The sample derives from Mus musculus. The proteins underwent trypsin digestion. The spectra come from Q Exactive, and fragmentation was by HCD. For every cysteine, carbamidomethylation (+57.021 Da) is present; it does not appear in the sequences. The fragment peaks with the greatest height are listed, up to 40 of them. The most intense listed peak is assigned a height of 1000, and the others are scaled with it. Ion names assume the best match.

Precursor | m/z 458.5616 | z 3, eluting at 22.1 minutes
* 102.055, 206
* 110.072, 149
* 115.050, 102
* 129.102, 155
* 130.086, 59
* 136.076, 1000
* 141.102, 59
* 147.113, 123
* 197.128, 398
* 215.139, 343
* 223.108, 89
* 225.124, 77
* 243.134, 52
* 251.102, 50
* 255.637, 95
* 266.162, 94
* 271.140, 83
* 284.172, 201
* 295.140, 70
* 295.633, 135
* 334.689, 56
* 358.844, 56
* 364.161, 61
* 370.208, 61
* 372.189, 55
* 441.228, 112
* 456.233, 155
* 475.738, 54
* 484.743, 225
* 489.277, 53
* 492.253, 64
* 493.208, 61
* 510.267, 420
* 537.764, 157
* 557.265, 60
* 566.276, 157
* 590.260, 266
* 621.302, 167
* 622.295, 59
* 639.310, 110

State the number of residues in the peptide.
10 residues long.

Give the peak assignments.
y1 147.113, y2 284.172, y4 510.267, y4++ 255.637, y5 639.310, y6++ 441.228, y7++ 484.743, y8++ 566.276, b2 243.134, y1-H2O 129.102, y1-NH3 130.086, y2-H2O 266.162, y4-H2O 492.253, y5-H2O 621.302, y7-H2O++ 475.738, y8-H2O++ 557.265, b2-H2O 225.124, a1 102.055, a2 215.139, YS-CO internal 223.108, YS internal 251.102, PEH internal 364.161, K[GG]E internal 372.189, EPEH internal 493.208, imm H 110.072, imm Y 136.076

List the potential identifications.
ELYSK[GG]EPEHK
Match probability: 99%
Next best: nothing close

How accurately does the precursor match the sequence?
The m/z calculates to 458.5614, so the error is +0.5 ppm.